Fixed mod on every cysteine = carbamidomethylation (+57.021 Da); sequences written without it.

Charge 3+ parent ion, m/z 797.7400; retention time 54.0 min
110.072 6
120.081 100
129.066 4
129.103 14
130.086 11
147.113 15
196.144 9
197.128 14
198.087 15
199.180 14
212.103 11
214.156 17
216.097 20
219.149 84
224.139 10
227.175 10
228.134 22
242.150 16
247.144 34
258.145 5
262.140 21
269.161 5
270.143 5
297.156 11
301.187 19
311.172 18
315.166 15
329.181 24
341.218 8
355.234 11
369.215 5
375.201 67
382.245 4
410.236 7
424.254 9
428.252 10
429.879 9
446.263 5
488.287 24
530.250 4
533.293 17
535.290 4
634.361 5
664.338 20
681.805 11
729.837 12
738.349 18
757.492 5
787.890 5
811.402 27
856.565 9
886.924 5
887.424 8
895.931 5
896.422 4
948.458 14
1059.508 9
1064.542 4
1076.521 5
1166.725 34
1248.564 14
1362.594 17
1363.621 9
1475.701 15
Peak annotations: 147.113 is y1 +K | 262.140 is y2 +D | 446.263 is y4 +AL | 533.293 is y5 +S | 664.338 is y6 +M | 811.402 is y7 +F | 948.458 is y8 +H | 1076.521 is y9 +Q | 1248.564 is y11 +GD | 1362.594 is y12 +N | 681.805 is y12²⁺ | 1475.701 is y13 +L | 738.349 is y13²⁺ | 787.890 is y14²⁺ +V | 895.931 is y16²⁺ +N[Deamidated]T | 247.144 is b2 +FV | 375.201 is b3 +Q | 488.287 is b4 +L | 129.103 is y1-H2O | 130.086 is y1-NH3 | 428.252 is y4-H2O | 258.145 is y5-H2O²⁺ | 1059.508 is y9-NH3 | 530.250 is y9-NH3²⁺ | 729.837 is y13-NH3²⁺ | 886.924 is y16-H2O²⁺ | 887.424 is y16-NH3²⁺ | 1064.542 is y19-NH3²⁺ | 219.149 is a2 | 199.180 is int LI-CO | 214.156 is int QL-CO | 227.175 is int LI | 228.134 is int VQ | 242.150 is int QL | 341.218 is int VQL | 355.234 is int QLI | 110.072 is Imm-H | 120.081 is Imm-F
Putative peptide: FVQLIN[Deamidated]TVLNGDQHFMSALDK
Match probability: 0.90
Next best: FVQLINTVLNGDQHFMSALDK isolated at M+1 (prob. 0.05)
Deamidation and a 13C precursor both add about 1 Da.
Mods: deamidation on N6
Matched intensity: 71%
Bonds covered: 16 of 20
Species: Homo sapiens
Precursor neutral mass: 2390.198 Da

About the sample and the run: Species: Homo sapiens. The enzyme used for digestion was trypsin. Fragmentation technique: HCD.